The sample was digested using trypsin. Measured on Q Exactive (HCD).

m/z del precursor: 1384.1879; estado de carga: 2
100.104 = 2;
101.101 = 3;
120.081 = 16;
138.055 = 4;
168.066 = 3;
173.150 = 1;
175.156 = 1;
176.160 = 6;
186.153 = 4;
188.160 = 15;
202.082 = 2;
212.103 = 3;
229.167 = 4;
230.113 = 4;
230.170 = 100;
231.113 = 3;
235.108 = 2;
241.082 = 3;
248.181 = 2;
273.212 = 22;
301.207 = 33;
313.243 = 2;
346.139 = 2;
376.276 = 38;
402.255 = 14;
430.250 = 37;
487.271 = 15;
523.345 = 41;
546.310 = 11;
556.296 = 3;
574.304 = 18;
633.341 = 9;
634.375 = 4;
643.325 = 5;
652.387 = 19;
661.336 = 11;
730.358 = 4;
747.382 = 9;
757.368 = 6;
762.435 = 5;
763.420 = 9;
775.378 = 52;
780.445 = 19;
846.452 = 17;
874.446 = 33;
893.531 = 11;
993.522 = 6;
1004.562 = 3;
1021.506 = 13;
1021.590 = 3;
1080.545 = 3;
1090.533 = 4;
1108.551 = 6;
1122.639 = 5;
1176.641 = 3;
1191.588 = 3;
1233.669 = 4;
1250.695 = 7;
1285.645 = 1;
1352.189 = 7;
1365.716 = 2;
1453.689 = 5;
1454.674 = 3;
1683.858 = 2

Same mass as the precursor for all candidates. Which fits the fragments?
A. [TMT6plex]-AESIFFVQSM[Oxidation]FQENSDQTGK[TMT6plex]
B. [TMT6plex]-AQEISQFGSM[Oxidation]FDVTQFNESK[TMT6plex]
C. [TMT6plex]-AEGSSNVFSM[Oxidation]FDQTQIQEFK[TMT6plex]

Answer: C

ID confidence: very high, 99%
Peak annotations:
* 230.170 = cleaved tag
* 775.378 = b6+
* 523.345 = y2+
* 376.276 = y1+
* 430.250 = b2+
* 301.207 = b1+
* 874.446 = b7+
* 273.212 = a1+
* 652.387 = y3+
* 780.445 = y4+
* 574.304 = b4+
* 846.452 = a7+
* 120.081 = Imm-F
* 487.271 = b3+
* 402.255 = a2+
* 893.531 = y5+
* 546.310 = a4+
* 661.336 = b5+
* 633.341 = a5+
* 747.382 = a6+
* 763.420 = y4-NH3+
* 1250.695 = y8+
* 1352.189 = p-CH4SO++
* 1108.551 = b9+
* 757.368 = b6-H2O+
* 762.435 = y4-H2O+
* 643.325 = b5-H2O+
* 1122.639 = y7+
* 1453.689 = b12-CH4SO+
* 1233.669 = y8-NH3+
* 1090.533 = b9-H2O+
* 634.375 = y3-H2O+
* 230.113 = internal QT
* 212.103 = internal QT-H2O
* 1004.562 = y6-NH3+
* 1021.590 = y6+
* 1191.588 = b10-CH4SO+
* 556.296 = b4-H2O+
* 202.082 = internal SN
* 1365.716 = y9+
* 235.108 = internal FS